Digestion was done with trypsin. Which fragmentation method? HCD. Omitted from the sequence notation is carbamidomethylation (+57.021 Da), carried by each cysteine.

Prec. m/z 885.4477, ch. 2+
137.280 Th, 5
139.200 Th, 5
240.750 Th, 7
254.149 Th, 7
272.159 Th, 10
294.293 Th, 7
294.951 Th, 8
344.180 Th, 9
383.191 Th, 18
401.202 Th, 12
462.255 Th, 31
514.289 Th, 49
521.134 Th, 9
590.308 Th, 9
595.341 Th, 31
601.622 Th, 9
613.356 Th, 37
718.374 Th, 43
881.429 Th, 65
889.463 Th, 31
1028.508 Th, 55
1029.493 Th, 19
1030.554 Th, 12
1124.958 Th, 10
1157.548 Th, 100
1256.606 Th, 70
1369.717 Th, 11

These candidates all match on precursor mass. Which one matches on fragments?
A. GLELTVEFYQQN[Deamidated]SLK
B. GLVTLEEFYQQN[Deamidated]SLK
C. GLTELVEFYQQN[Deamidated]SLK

(C)

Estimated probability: 95%
Fragment ions: [(1157.548, "y9"), (1256.606, "y10"), (881.429, "y7"), (1028.508, "y8"), (514.289, "b5"), (718.374, "y6"), (613.356, "b6"), (595.341, "b6-H2O"), (462.255, "y4"), (889.463, "b8"), (383.191, "b4-H2O"), (401.202, "b4"), (1369.717, "y11"), (272.159, "b3"), (590.308, "y5"), (344.180, "internal-LTE"), (254.149, "b3-H2O")]